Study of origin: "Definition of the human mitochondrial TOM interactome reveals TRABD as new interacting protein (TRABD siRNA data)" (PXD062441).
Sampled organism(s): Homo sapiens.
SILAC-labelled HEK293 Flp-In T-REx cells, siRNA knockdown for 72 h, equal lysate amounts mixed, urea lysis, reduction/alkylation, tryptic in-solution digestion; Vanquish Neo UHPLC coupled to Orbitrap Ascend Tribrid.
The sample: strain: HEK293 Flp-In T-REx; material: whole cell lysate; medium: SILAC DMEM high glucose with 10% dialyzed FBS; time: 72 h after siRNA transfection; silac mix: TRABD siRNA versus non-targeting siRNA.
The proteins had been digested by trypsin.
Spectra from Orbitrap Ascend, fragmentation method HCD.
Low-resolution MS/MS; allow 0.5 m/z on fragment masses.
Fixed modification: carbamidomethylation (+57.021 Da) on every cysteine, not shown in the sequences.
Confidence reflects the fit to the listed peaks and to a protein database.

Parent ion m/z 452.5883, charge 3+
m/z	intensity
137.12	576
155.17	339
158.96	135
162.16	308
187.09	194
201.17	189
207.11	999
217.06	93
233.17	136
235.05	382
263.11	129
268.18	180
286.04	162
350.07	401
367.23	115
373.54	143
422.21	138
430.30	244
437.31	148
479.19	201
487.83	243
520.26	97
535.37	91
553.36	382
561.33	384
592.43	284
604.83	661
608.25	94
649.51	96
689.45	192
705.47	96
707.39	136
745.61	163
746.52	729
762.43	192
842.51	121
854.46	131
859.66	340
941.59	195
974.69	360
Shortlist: {"FSFDLGK[+8.0142]GEVIK[+8.0142]": 0.99}
Mods: a heavy SILAC label on K7 and a heavy SILAC label on K12
Protein match: Peptidyl-prolyl cis-trans isomerase FKBP4 (FKBP4, Q02790)
Protein's organism: Homo sapiens
Precursor neutral mass: 1354.743 Da
Order not shown by the fragments: G8-E9
Peak annotations: 207.11 = a2 | 746.52 = y7 | 604.83 = y11(2+) | 137.12 = y1-H2O | 561.33 = y10(2+) | 235.05 = b2 | 553.36 = y5 | 974.69 = y9 | 859.66 = y8 | 155.17 = y1 | 592.43 = b11-H2O(2+) or b5-H2O | 430.30 = y8(2+) | 487.83 = y9(2+) | 479.19 = b4-H2O | 689.45 = y6 | 268.18 = y2 | 842.51 = y8-NH3 or b8-H2O | 367.23 = y3 | 217.06 = b2-H2O | 535.37 = y5-H2O